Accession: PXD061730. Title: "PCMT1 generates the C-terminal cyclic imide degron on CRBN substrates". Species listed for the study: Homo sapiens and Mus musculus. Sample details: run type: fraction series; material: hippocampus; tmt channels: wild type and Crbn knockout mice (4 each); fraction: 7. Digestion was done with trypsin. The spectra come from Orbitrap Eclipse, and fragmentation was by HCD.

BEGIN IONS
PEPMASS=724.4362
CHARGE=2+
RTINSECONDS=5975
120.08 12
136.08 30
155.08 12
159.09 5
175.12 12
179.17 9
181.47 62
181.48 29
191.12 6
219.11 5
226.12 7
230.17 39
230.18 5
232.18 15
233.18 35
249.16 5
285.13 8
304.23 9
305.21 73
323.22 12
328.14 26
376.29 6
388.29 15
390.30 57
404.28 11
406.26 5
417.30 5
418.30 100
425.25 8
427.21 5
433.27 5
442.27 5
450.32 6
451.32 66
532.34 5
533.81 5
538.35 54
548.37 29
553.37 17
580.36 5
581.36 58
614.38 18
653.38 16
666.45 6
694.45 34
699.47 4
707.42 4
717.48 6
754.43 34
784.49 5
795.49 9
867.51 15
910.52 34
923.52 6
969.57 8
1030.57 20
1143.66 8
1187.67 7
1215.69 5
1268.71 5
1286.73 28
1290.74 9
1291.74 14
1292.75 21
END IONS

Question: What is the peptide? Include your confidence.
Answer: (+304.21)-LYLTN(+0.98)SK(+304.21) - 99%

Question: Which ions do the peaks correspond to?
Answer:
136.08	immonium Y
305.21	whole tag
390.30	a1
418.30	b1
425.25	y5-18^2
451.32	y1
538.35	y2
553.37	a2
581.36	b2
653.38	y3
666.45	a3
694.45	b3
754.43	y4
795.49	b4
867.51	y5
910.52	b5
1030.57	y6